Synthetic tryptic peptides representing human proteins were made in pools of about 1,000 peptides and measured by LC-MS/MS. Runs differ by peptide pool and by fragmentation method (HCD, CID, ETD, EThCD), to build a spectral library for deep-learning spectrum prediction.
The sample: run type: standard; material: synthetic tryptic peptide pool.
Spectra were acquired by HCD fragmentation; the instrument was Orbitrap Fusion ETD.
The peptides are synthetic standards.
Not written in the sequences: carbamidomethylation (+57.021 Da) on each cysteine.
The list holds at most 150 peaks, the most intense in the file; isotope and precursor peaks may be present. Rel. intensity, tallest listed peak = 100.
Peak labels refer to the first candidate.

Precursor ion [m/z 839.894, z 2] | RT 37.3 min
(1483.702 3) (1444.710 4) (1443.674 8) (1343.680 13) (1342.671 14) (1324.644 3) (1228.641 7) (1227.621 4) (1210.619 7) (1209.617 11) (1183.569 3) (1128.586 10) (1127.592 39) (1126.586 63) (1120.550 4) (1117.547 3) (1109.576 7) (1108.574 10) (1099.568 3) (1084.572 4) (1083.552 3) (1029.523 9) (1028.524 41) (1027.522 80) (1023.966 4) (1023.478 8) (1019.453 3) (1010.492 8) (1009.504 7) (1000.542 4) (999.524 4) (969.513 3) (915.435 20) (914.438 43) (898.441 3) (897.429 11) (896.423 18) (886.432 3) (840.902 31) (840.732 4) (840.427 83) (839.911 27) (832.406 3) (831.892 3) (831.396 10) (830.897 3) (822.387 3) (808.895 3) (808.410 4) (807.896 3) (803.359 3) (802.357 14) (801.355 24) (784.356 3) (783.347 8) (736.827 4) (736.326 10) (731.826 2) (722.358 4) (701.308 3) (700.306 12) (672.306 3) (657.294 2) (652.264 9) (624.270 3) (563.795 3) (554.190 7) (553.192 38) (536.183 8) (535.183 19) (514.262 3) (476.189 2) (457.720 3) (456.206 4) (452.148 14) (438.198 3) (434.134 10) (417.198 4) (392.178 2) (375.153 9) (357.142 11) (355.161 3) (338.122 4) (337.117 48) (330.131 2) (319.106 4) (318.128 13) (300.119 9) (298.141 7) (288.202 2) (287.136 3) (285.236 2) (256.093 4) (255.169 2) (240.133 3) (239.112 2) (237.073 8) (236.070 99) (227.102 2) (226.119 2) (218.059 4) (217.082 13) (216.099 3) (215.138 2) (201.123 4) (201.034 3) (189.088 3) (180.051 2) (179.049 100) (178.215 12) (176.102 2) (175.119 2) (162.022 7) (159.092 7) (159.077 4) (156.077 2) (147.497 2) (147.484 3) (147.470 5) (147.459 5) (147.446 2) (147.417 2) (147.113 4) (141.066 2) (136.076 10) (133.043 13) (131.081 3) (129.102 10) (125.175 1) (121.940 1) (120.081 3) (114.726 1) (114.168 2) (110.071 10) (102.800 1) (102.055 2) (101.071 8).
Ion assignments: 179.049 -> y1, 236.070 -> y2, 337.117 -> y3, 452.148 -> y4, 553.192 -> y5, 652.264 -> y6, 159.077 -> b2, 287.136 -> b3, 700.306 -> b6, 801.355 -> b7, 914.438 -> b8, 457.720 -> b8^2+, 1027.522 -> b9, 514.262 -> b9^2+, 1126.586 -> b10, 563.795 -> b10^2+, 1227.621 -> b11, 1342.671 -> b12, 722.358 -> b13^2+, 218.059 -> y2-H2O, 319.106 -> y3-H2O, 434.134 -> y4-H2O, 535.183 -> y5-H2O, 141.066 -> b2-H2O, 783.347 -> b7-H2O, 392.178 -> b7-H2O^2+, 896.423 -> b8-H2O, 1009.504 -> b9-H2O, 1010.492 -> b9-NH3, 1108.574 -> b10-H2O, 1209.617 -> b11-H2O, 1324.644 -> b12-H2O, 1483.702 -> b14-NH3, 131.081 -> a2, 672.306 -> a6, 886.432 -> a8, 999.524 -> a9, 830.897 -> precursor-H2O^2+, 189.088 -> internal-TD-CO, 201.123 -> internal-VT, 215.138 -> internal-TL, 217.082 -> internal-TD, 239.112 -> internal-HT, 300.119 -> internal-TDT-H2O, 318.128 -> internal-TDT, 375.153 -> internal-TDTG, 417.198 -> internal-VTDT, 101.071 -> imm. Q, 102.055 -> imm. E, 110.071 -> imm. H, 120.081 -> imm. F, 133.043 -> imm. C(cam), 180.051 -> y1 isotope, 237.073 -> y2 isotope, 338.122 -> y3 isotope, 536.183 -> y5-H2O isotope, 554.190 -> y5 isotope, 701.308 -> b6 isotope, 784.356 -> b7-H2O isotope, 802.357 -> b7 isotope, 803.359 -> b7 2nd isotope, 897.429 -> b8-H2O isotope, 898.441 -> b8-H2O 2nd isotope, 915.435 -> b8 isotope, 1000.542 -> a9 isotope, 1028.524 -> b9 isotope, 1029.523 -> b9 2nd isotope, 1109.576 -> b10-H2O isotope, 1127.592 -> b10 isotope, 1128.586 -> b10 2nd isotope, 1210.619 -> b11-H2O isotope, 1343.680 -> b12 isotope
Putative peptide: SAQFEHTLLVTDTGC [99%]
Molecular formula: C71H111N19O26S
Intensity explained: 72%
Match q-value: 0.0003
Order not fixed by the main ion series: S1-A2, F4-H6